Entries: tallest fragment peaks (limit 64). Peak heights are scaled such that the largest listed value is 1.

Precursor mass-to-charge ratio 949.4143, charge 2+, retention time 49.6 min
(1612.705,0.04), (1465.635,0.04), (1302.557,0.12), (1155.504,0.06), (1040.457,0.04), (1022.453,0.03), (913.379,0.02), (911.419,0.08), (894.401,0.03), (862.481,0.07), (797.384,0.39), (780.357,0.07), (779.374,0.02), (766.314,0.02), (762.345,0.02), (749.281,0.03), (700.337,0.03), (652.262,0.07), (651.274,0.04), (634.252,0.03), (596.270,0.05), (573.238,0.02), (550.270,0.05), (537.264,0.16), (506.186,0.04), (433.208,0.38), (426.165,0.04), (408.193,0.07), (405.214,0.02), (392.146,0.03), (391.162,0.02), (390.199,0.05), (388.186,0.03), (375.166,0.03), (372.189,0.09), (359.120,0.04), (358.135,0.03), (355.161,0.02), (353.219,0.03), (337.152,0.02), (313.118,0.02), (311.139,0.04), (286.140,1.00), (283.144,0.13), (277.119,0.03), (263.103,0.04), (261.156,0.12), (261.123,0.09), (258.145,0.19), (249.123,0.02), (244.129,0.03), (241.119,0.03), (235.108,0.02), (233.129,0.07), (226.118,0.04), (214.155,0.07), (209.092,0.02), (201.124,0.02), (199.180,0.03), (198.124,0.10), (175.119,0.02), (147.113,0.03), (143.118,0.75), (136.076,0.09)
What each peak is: 286.140 [b2], 143.118 [a1], 797.384 [y6], 433.208 [b3], 258.145 [a2], 537.264 [y4], 283.144 [internal-FY-CO], 1302.557 [y10], 261.156 [y2], 261.123 [internal-PY], 136.076 [imm. Y], 372.189 [y3-H2O], 911.419 [y7], 780.357 [y6-NH3], 408.193 [internal-PYF], 233.129 [internal-PY-CO], 1155.504 [y9], 390.199 [y3], 596.270 [b4], 311.139 [internal-FY], 1040.457 [y8], 359.120 [internal-DEN], 1612.705 [y12], 426.165 [internal-DFY], 1465.635 [y11], 263.103 [internal-DF], 506.186 [internal-FDEN], 651.274 [internal-PYFEN], 147.113 [y1], 244.129 [y2-NH3], 277.119 [internal-FE], 1022.453 [y8-H2O], 700.337 [y5], 375.166 [internal-NPY], 392.146 [internal-FDE], 894.401 [y7-NH3], 405.214 [a3], 573.238 [internal-DFYF], 779.374 [y6-H2O], 249.123 [internal-FE-CO], 391.162 [internal-FEN], 235.108 [internal-DF-CO]
Candidate sequences:
* (cam)-IDFYFDENPYFENK (75%)
* something else (25%)
Observed mass: 1896.814 Da

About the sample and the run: Organism: Mus musculus. Proteins were cut into peptides with trypsin. Instrument | Q Exactive HF.